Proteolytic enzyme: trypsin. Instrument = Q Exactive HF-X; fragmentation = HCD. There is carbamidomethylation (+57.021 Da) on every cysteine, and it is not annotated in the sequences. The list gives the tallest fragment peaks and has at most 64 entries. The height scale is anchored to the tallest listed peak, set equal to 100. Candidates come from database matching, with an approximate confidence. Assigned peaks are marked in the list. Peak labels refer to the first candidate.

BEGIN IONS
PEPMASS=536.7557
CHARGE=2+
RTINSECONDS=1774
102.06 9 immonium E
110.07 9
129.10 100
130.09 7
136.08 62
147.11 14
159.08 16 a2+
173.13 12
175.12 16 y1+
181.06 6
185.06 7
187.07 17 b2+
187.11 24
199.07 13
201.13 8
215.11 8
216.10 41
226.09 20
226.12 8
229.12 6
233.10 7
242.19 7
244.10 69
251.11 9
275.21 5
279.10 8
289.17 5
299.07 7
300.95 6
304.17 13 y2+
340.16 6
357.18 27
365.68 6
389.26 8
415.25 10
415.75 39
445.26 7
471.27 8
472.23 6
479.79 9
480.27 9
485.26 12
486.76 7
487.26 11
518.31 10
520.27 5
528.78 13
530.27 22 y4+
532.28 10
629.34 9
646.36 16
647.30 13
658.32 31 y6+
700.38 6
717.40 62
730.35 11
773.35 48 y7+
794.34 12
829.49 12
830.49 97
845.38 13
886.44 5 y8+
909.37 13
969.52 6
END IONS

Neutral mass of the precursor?
1071.497 Da [(m/z − 1.00728) × 2].

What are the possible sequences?
DAIDGAPEER [confident]